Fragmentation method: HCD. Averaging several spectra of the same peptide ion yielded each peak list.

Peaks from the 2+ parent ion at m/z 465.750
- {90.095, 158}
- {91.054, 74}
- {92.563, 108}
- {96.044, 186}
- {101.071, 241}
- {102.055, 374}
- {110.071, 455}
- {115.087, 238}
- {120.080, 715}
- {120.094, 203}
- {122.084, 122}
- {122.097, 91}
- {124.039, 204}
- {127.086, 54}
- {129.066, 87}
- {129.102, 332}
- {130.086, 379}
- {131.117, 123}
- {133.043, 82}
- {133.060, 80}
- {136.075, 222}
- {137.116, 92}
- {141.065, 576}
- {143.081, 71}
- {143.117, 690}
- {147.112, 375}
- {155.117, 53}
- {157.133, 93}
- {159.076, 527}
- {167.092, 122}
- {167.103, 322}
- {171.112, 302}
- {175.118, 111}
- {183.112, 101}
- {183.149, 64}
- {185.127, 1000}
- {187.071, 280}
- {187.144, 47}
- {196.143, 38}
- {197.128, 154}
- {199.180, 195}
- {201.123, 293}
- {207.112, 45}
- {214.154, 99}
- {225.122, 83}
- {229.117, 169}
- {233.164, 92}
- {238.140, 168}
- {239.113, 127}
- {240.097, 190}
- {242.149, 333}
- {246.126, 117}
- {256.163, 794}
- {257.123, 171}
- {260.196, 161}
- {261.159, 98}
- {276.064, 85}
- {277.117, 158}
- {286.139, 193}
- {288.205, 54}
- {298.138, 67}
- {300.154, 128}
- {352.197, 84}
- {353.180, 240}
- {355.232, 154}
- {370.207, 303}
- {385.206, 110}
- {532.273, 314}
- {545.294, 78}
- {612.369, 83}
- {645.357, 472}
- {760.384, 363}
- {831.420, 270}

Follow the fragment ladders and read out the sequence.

Precursor neutral mass is 929.485 Da (m/z 465.750, charge state 2+).

Start at 19.018 (water plus a proton) and follow the y series from the C-terminus:
y1 185.127: +166.109 = R(+10.01)
y2 256.163: +71.036 = A
y3 385.206: +129.043 = E
y4 532.273: +147.067 = F
y5 645.357: +113.084 = L/I
y6 760.384: +115.027 = D
y7 831.420: +71.036 = A
From the last y ion up to MH+: 99.07 = V

Starting from a proton (1.007), the b series reads from the N-terminus:
b2 171.112: +170.105 = maybe A + V, or G + L/I; order not shown
b3 286.139: +115.027 = D

With a calculated mass of 929.485 Da, VADLFEAR[Label:13C(6)15N(4)] is the matched peptide. The ladders do not distinguish L from I.

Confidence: 0.99
Annotation: 102.06 = E immonium | 120.08 = F immonium | 143.12 = a2 | 171.11 = b2 | 185.13 = y1 | 256.16 = y2 | 286.14 = b3 | 300.15 = internal ADL | 385.21 = y3 | 532.27 = y4 | 645.36 = y5 | 760.38 = y6 | 831.42 = y7